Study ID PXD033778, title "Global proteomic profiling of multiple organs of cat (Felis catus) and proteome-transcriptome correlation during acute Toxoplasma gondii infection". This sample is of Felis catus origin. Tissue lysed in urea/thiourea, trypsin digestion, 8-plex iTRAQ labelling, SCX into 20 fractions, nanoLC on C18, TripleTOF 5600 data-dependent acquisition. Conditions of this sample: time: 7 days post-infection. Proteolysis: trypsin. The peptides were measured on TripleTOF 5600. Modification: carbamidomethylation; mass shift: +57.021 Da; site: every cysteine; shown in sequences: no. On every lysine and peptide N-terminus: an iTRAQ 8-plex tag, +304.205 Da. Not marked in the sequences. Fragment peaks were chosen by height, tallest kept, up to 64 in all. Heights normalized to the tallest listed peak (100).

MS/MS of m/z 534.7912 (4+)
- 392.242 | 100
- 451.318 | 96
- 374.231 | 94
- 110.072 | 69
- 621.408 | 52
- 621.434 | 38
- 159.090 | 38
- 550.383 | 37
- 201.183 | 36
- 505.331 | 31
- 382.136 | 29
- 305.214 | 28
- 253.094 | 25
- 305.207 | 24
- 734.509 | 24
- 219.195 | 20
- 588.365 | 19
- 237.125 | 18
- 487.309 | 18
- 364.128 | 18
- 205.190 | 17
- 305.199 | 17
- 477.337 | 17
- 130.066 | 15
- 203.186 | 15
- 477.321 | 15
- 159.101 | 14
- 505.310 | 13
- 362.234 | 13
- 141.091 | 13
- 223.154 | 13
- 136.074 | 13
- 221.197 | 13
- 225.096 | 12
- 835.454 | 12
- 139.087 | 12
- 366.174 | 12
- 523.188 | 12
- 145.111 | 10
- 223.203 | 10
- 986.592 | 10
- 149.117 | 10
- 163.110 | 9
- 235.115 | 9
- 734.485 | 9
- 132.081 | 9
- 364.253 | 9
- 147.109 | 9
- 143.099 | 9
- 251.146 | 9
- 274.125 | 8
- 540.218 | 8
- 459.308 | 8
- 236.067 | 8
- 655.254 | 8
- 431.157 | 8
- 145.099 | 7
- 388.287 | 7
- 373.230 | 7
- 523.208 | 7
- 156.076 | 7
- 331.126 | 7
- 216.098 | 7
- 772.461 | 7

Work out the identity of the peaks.
- Imm-H, 110.07
- Imm-W, 159.09
- TN internal, 216.10
- DH-CO internal, 225.10
- DH internal, 253.09
- intact tag, 305.21
- TND internal, 331.13
- EDH-H2O internal, 364.13
- a(1), 364.25
- DHL internal, 366.17
- EDH internal, 382.14
- b(1), 392.24
- DWE internal, 431.16
- y(1), 451.32
- a(2), 477.34
- b(2)-H2O, 487.31
- b(2), 505.33
- y(2), 550.38
- b(3)-H2O, 588.37
- y(3), 621.43
- y(4), 734.51
- b(5), 835.45
- y(6), 986.59

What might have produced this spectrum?
SLTNDWEDHLAVK (0.99)

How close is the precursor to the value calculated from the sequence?
The calculated m/z is 534.7941, so the error is -5.4 ppm.

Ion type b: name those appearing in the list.
b1, b2 and b5.